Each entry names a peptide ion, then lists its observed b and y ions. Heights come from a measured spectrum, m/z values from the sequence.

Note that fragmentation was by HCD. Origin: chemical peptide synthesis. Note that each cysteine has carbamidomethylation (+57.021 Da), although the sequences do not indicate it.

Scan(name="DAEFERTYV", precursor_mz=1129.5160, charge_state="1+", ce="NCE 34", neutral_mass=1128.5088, moz=[1014.489, 1012.437, 943.452, 849.374, 814.409, 748.326, 667.341, 592.225, 538.298, 463.182, 382.197, 316.114, 281.150, 187.071], h=[1000, 60, 30, 80, 350, 280, 40, 100, 340, 170, 20, 450, 30, 150], ann=["y_8", "b_8", "y_7", "b_7", "y_6", "b_6", "y_5", "b_5", "y_4", "b_4", "y_3", "b_3", "y_2", "b_2"])

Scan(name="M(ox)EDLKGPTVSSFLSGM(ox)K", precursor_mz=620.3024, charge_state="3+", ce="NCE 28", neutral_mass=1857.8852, moz=[1226.609, 1161.546, 1074.514, 1072.534, 987.482, 971.487, 888.413, 872.418, 856.432, 791.911, 785.386, 734.397, 698.354, 690.313, 677.855, 654.811, 633.291, 613.808, 585.297, 581.276, 551.286, 537.760, 505.196, 494.244, 444.710, 438.202, 436.713, 394.186, 393.197, 392.112, 351.170, 349.681, 294.148, 277.085, 147.113], h=[100, 40, 50, 60, 180, 150, 270, 1000, 170, 350, 680, 120, 510, 70, 140, 30, 30, 40, 60, 130, 760, 120, 170, 160, 160, 790, 100, 60, 60, 150, 170, 110, 70, 190, 110], ann=["y_12", "b_11", "b_10", "y_10", "b_9", "y_9", "b_8", "y_8", "y_16²⁺", "y_15²⁺", "y_7", "y_14²⁺", "y_6", "b_6", "y_13²⁺", "b_12²⁺", "b_5", "y_12²⁺", "y_11²⁺", "b_11²⁺", "y_5", "b_10²⁺", "b_4", "b_9²⁺", "b_8²⁺", "y_4", "y_8²⁺", "b_7²⁺", "y_7²⁺", "b_3", "y_3", "y_6²⁺", "y_2", "b_2", "y_1"])

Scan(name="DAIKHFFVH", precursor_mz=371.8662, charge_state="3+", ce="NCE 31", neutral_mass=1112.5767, moz=[814.436, 712.378, 686.341, 565.309, 549.282, 499.782, 464.264, 407.722, 402.214, 343.674, 275.145, 255.145, 187.071, 156.077], h=[30, 20, 170, 20, 170, 20, 70, 120, 180, 310, 40, 210, 90, 1000], ann=["y_6", "b_6", "y_5", "b_5", "y_4", "y_8²⁺", "y_7²⁺", "y_6²⁺", "y_3", "y_5²⁺", "y_4²⁺", "y_2", "b_2", "y_1"])